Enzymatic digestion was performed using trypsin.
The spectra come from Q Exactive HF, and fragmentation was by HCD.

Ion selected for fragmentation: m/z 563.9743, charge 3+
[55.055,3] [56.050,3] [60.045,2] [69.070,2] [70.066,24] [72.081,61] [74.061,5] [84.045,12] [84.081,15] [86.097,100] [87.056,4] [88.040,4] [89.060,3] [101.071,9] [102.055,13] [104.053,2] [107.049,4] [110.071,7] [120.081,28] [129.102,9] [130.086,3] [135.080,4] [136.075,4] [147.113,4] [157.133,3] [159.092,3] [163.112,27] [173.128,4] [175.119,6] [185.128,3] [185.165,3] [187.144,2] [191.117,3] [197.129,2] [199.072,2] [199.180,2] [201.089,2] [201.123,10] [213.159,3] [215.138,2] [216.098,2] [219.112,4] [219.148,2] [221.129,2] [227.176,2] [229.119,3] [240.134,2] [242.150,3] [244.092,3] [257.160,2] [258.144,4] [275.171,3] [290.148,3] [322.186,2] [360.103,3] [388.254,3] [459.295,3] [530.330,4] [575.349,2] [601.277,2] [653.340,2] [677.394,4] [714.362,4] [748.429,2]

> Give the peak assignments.
147.113: y1; 74.061: y1^2+; 275.171: y2; 388.254: y3; 459.295: y4; 530.330: y5; 677.394: y6; 748.429: y7; 601.277: b5; 714.362: b6; 129.102: y1-H2O; 130.086: y1-NH3; 257.160: y2-H2O; 258.144: y2-NH3; 157.133: int AL-CO; 185.128: int AL; 185.165: int LV-CO; 191.117: int AF-CO; 201.123: int VE-CO; 213.159: int LV; 219.112: int AF; 229.119: int VE; 242.150: int LQ; 290.148: int AFA; 360.103: int DDE; 72.081: imm V; 84.045: imm E-H2O; 84.081: imm K-NH3; 86.097: imm L/I; 88.040: imm D; 101.071: imm Q; 102.055: imm E; 120.081: imm F

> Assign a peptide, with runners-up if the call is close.
- LKDDELVEAFAALQK, probability 0.99